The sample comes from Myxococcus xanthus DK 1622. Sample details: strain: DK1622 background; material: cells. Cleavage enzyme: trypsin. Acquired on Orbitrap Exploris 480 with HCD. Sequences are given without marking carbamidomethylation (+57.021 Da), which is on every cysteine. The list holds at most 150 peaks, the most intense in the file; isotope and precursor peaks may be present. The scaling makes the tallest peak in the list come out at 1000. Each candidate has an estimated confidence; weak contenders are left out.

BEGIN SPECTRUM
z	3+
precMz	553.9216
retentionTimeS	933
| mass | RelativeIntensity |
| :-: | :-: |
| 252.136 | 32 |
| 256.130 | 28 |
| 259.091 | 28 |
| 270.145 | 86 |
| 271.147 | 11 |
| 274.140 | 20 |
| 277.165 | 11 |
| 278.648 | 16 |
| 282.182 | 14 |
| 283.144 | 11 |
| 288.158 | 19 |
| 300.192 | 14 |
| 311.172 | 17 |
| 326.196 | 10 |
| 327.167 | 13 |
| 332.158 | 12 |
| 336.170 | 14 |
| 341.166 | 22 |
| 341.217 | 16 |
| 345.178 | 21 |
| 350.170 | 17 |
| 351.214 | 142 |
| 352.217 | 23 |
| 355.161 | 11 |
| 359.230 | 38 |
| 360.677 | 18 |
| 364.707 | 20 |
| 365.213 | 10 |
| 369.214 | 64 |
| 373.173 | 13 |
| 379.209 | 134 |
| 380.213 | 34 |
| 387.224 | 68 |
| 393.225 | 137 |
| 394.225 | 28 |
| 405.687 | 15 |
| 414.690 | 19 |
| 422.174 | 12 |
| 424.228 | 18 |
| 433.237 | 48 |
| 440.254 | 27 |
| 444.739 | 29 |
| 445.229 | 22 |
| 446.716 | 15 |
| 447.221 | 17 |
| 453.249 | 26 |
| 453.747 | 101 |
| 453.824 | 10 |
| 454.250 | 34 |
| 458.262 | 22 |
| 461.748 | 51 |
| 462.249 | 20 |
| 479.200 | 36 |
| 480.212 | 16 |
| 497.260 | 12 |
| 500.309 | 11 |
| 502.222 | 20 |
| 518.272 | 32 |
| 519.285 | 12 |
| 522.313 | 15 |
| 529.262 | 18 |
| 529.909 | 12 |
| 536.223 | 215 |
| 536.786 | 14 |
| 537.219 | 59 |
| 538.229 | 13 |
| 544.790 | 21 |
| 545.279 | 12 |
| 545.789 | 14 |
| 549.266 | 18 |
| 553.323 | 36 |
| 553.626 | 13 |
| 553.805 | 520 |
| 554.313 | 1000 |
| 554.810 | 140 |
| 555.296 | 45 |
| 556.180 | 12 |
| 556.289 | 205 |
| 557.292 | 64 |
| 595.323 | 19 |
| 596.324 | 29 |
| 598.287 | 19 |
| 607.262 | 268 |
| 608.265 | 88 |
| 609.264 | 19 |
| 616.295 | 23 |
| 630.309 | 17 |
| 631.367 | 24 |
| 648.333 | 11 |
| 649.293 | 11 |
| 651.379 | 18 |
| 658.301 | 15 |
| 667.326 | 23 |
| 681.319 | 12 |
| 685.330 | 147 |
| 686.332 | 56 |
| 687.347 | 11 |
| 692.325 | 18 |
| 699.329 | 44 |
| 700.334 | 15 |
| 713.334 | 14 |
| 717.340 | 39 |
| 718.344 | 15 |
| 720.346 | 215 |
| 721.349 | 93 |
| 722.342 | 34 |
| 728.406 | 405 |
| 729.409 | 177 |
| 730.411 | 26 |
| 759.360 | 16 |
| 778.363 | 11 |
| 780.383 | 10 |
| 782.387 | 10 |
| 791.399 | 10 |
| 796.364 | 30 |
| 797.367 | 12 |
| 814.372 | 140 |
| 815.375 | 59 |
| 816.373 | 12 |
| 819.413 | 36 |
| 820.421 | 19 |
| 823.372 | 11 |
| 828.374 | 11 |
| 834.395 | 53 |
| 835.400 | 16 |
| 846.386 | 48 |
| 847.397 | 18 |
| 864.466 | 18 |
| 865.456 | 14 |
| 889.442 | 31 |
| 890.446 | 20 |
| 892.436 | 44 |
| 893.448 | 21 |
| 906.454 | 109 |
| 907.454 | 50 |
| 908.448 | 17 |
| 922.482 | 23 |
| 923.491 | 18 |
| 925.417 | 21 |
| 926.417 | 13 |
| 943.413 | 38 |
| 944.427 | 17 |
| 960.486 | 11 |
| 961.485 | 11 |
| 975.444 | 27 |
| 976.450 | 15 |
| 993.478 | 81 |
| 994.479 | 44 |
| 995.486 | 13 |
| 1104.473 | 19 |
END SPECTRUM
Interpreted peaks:
256.130: b(5)-H2O++
278.648: y(4)++
327.167: b(3)-H2O+
345.178: b(3)+
350.170: b(7)-H2O++
373.173: PSST internal
393.225: y(3)+
394.225: y(3)+ M+1
414.690: b(8)-H2O++
529.262: b(5)+
556.289: y(4)+
557.292: y(4)+ M+1
598.287: b(6)-H2O+
616.295: b(6)+
649.293: y(11)-H2O++
658.301: y(11)++
667.326: y(5)-H2O+
685.330: y(5)+
686.332: y(5)+ M+1
699.329: b(7)-H2O+
700.334: b(7)-H2O+ M+1
713.334: y(12)-H2O++
717.340: b(7)+
718.344: b(7)+ M+1
722.342: y(12)++
796.364: y(6)-H2O+
797.367: y(6)-H2O+ M+1
814.372: y(6)+
815.375: y(6)+ M+1
816.373: y(6)+ M+2
828.374: b(8)-H2O+
846.386: b(8)+
847.397: b(8)+ M+1
943.413: y(7)+
1104.473: b(10)+
Candidate peptides:
- TDKPSSTEEEYFAR, 0.99
PTMs: none
Theoretical neutral mass: 1658.7424 Da
Explained intensity: 19%
Cleavages seen: 9 of 13
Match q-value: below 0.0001
Protein match: Transcription factor zinc-finger domain-containing protein (MXAN_1461, Q1DCA5)
Measured neutral mass: 1658.743 Da
Order not fixed by the main ion series: T1-D2, P4-S5, F12-R14